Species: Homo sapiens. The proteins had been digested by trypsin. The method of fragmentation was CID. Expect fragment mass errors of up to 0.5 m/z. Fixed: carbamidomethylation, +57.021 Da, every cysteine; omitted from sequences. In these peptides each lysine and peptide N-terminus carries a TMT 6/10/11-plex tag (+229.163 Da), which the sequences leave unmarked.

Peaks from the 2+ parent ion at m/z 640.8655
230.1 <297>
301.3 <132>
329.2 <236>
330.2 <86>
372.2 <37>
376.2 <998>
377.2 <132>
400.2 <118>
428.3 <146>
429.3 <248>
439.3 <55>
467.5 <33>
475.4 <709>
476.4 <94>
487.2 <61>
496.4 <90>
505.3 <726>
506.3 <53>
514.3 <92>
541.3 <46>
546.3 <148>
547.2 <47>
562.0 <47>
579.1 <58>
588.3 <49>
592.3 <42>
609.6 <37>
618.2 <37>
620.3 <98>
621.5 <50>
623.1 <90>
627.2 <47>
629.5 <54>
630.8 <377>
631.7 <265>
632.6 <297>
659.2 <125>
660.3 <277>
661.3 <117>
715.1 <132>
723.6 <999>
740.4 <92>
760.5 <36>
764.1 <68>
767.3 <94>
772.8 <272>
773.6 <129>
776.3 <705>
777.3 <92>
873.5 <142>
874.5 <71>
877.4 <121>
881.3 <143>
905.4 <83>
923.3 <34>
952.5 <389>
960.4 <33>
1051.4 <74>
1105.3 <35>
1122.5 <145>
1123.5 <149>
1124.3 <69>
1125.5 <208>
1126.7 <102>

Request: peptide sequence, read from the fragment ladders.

The precursor at m/z 640.8655 with charge 2+ has a neutral mass of 1279.716 Da.

For the y series, read from the C-terminus and start from water plus a proton (19.018):
y1 376.2: +357.2 = K(+229.16)
y2 505.3: +129.1 = E
y3 620.3: +115.0 = D
y4 767.3: +147.0 = F
y5 881.3: +114.0 = N
y6 952.5: +71.2 = A
Going from the last y ion to the whole peptide (MH+): 328.2 = V with the terminal +229.16

b series, read from the N-terminus, beginning at a proton (1.007):
b1 329.2: +328.2 = V with the terminal +229.16
b2 400.2: +71.0 = A
b3 514.3: +114.1 = N
b5 776.3: +262.0 = a gap that fits D + F, or D + M(+15.99), or M + M, or V + Y (order open)
b6 905.4: +129.1 = E
Spacing between the final b ion and MH+ minus water: 357.3 = K(+229.16)

The spectrum is assigned to VANFDEK, calculated mass 1279.718 Da.

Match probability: 99%
Fragment ions: 301.3 = a1; 329.2 = b1; 372.2 = a2; 376.2 = y1; 377.2 = y1 iso1; 400.2 = b2; 487.2 = y2-H2O; 496.4 = b3-H2O; 505.3 = y2; 506.3 = y2 iso1; 514.3 = b3; 620.3 = y3; 767.3 = y4; 776.3 = b5; 777.3 = b5 iso1; 881.3 = y5; 905.4 = b6; 952.5 = y6